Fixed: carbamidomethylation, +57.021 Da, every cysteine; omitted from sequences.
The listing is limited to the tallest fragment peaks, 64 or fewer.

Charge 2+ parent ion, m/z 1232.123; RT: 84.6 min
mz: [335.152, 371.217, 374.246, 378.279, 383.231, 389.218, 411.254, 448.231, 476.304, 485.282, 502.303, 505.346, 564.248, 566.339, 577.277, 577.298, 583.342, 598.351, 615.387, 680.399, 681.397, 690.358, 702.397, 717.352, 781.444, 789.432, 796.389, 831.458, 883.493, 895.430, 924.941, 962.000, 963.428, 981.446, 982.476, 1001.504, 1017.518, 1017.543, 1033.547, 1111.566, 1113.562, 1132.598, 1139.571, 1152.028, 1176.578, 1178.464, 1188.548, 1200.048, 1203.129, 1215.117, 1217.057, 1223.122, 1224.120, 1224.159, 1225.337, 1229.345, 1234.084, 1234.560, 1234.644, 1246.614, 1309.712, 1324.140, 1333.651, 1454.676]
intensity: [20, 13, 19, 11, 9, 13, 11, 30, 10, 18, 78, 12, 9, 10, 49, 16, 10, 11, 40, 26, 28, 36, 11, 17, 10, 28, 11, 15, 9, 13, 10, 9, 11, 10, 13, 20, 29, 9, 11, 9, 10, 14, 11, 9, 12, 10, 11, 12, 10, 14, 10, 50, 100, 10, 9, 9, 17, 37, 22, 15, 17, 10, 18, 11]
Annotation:
335.152 y2
374.246 int IFL
389.218 b3
448.231 y3
485.282 b4-17
502.303 b4
598.351 b5-17
615.387 b5
831.458 b7
924.941 y16^2
1017.518 b9
1111.566 y19^2
1113.562 b10-17
1223.122 prec-18^2
1246.614 y10
1333.651 y11
Sequences that fit:
1. QIFLLTDGEISNVEEVIDLCR [0.99]
Theoretical neutral mass: 2462.2363 Da
Intensity explained: 33%
Backbone bonds with an ion: 10 of 20
Observed mass: 2462.231 Da
Order taken from the database: Q1-I2, T6-D7, G8-E9, N12-D18, C20-R21

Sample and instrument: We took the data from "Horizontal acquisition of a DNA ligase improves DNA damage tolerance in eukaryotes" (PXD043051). The sample material stems from Adineta vaga. Recorded for this sample: material: whole animal soluble protein extract. Digestion enzyme: trypsin. Note that the instrument was timsTOF Pro.